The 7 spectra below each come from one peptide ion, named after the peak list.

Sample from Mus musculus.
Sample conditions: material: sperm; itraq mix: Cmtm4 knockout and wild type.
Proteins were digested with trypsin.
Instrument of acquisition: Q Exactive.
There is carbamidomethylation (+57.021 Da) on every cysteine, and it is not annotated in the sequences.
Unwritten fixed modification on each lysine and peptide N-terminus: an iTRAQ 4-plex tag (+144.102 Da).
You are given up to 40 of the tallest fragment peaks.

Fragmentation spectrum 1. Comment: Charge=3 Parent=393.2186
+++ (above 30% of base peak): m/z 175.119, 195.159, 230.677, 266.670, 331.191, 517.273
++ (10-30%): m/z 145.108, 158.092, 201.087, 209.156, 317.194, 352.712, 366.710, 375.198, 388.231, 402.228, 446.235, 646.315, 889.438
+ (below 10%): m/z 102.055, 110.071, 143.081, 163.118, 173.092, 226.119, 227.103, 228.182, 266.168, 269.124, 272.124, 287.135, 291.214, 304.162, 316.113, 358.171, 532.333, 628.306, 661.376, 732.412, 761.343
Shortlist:
* KDEAAAER 99%
Share of listed intensity explained: 71%
Fragment ions: E immonium 102.055 | int. AA 143.081 | whole tag 145.108 | y1-NH3 158.092 | int. EA-CO 173.092 | y1 175.119 | int. EA 201.087 | b1^2 209.156 | b2^2 266.670 | int. EAA 272.124 | y2-NH3 287.135 | y2 304.162 | int. DEA 316.113 | b3^2 331.191 | y3-NH3 358.171 | b4^2 366.710 | y3 375.198 | b5^2 402.228 | y4 446.235 | y5 517.273 | b2 532.333 | y6-H2O 628.306 | y6 646.315 | b3 661.376 | b4 732.412 | y7 761.343

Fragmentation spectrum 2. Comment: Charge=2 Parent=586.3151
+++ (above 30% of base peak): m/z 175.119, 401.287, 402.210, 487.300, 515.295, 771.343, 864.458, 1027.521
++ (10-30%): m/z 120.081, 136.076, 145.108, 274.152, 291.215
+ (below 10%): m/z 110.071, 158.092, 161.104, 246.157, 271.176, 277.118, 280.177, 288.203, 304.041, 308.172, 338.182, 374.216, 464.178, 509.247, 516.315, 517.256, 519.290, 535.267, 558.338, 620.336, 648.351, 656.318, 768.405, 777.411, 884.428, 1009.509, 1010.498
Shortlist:
* YSNFDILR 99%
Share of listed intensity explained: 39%
Fragment ions: F immonium 120.081 | Y immonium 136.076 | whole tag 145.108 | y1-NH3 158.092 | y1 175.119 | y2-NH3 271.176 | a1 280.177 | y2 288.203 | b1 308.172 | y3 401.287 | int. SNFD 464.178 | b3 509.247 | y4 516.315 | b4 656.318 | b5 771.343 | y7 864.458 | b6 884.428

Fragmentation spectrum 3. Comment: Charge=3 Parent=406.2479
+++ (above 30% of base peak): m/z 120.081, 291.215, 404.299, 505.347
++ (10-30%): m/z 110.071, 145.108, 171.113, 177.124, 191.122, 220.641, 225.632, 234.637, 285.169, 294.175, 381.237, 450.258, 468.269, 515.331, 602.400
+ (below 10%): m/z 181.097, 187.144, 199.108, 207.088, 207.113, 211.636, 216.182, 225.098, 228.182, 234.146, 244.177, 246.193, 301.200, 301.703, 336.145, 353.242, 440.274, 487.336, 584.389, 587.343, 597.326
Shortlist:
* VHSFPTLK 99%
Share of listed intensity explained: 79%
Fragment ions: H immonium 110.071 | F immonium 120.081 | whole tag 145.108 | int. PT-CO 171.113 | int. PT-H2O 181.097 | b2^2 191.122 | int. PT 199.108 | int. HS-H2O 207.088 | a1 216.182 | int. HS 225.098 | b3-H2O^2 225.632 | b3^2 234.637 | b1 244.177 | y1 291.215 | y4^2 301.703 | a2 353.242 | b2 381.237 | y2 404.299 | a3 440.274 | b3-H2O 450.258 | b3 468.269 | y3-H2O 487.336 | y3 505.347 | y4-H2O 584.389 | b4-H2O 597.326 | y4 602.400

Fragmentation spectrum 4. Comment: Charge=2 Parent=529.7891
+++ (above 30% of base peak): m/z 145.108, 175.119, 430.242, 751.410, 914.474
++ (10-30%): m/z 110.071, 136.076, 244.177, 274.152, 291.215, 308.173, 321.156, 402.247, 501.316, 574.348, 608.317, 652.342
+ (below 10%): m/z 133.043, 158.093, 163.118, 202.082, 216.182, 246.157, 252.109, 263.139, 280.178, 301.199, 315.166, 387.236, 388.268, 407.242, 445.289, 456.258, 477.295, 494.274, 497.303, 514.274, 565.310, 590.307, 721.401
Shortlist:
* YVSNIYR 99%
Share of listed intensity explained: 39%
Fragment ions: Y immonium 136.076 | whole tag 145.108 | y1-NH3 158.093 | y1 175.119 | a1 280.178 | b1 308.173 | int. SNI 315.166 | y2-NH3 321.156 | b2 407.242 | b3 494.274 | y4 565.310 | b4-H2O 590.307 | b4 608.317 | y5 652.342 | b5 721.401 | y6 751.410

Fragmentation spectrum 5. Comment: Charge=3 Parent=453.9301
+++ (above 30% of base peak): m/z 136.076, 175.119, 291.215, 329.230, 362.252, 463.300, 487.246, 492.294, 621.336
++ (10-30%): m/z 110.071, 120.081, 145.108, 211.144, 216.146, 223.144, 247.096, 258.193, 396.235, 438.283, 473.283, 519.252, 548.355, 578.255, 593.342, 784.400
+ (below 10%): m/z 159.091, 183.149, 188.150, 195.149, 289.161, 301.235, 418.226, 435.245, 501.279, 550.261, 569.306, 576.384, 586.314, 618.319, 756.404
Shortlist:
* ALYEYLTAK 99%
Share of listed intensity explained: 64%
Fragment ions: Y immonium 136.076 | whole tag 145.108 | a1 188.150 | b1 216.146 | y1 291.215 | a2 301.235 | b2 329.230 | y2 362.252 | y3 463.300 | b3 492.294 | y4 576.384 | a4 593.342 | b4 621.336 | a5 756.404 | b5 784.400

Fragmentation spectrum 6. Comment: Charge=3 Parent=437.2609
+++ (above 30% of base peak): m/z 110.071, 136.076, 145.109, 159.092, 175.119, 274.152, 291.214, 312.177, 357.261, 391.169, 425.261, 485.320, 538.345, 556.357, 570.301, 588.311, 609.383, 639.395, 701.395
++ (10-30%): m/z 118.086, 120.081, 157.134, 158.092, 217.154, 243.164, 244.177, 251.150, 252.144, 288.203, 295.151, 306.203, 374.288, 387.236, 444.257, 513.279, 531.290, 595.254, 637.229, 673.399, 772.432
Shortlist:
* ELGSGLALIHR 99%
Share of listed intensity explained: 59%
Fragment ions: H immonium 110.071 | whole tag 145.109 | y1-NH3 158.092 | y1 175.119 | int. IH 251.150 | b1 274.152 | y2-NH3 295.151 | y2 312.177 | b2 387.236 | y3 425.261 | b3 444.257 | b4-H2O 513.279 | b4 531.290 | y4 538.345 | b5-H2O 570.301 | b5 588.311 | y5 609.383 | a6 673.399 | b6 701.395 | b7 772.432

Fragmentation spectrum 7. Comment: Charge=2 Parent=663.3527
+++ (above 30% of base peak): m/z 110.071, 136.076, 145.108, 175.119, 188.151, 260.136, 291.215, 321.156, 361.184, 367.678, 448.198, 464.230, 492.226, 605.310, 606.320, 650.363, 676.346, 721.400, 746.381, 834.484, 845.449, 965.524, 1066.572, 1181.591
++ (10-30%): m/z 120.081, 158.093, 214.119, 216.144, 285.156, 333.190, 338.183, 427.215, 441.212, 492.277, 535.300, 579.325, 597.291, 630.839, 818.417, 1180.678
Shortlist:
* DTMLAAAAVYR 99%
Share of listed intensity explained: 61%
Fragment ions: Y immonium 136.076 | whole tag 145.108 | y1-NH3 158.093 | y1 175.119 | int. AAA 214.119 | b1 260.136 | int. AAAA 285.156 | y2-NH3 321.156 | a2 333.190 | y2 338.183 | b2 361.184 | a3 464.230 | b3 492.226 | y5 579.325 | b4 605.310 | y6 650.363 | b5 676.346 | y7 721.400 | b7 818.417 | y8 834.484 | y9 965.524 | y10 1066.572